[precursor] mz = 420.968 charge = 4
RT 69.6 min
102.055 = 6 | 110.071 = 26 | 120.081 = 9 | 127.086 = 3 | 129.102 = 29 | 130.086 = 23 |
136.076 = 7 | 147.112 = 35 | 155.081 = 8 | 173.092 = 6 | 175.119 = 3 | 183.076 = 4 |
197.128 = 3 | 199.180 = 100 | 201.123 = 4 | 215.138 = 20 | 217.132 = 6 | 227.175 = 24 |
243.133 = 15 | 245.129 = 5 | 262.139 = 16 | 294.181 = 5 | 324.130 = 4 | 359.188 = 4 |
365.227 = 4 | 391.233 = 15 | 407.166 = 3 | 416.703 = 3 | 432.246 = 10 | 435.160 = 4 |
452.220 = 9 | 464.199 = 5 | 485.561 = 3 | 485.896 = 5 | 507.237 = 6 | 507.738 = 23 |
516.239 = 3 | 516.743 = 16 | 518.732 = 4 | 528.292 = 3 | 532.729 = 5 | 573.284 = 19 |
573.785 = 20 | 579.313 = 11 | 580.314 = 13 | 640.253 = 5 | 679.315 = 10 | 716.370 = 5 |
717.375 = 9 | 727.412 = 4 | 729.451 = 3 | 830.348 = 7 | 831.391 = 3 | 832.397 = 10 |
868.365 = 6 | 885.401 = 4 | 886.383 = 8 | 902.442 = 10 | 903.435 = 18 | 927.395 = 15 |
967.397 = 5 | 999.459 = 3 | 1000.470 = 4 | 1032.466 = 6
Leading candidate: LLPGWRDEADHPFK
How sure: fairly high, 90%
Mods: none | Bonds covered: 6 of 13 | Measured neutral mass: 1679.843 Da | Residues whose order the peaks leave open: G4-D10
Annotation:
147.112	y1+
294.181	y2+
391.233	y3+
528.292	y4+
679.315	y11++
485.561	y12+++
227.175	b2+
129.102	y1-H2O+
130.086	y1-NH3+
199.180	a2+
324.130	internal ADH
102.055	immonium E
110.071	immonium H
120.081	immonium F

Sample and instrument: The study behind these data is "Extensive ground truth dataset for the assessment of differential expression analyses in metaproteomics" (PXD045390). The digestion used trypsin. Setup: Orbitrap Exploris 480, HCD.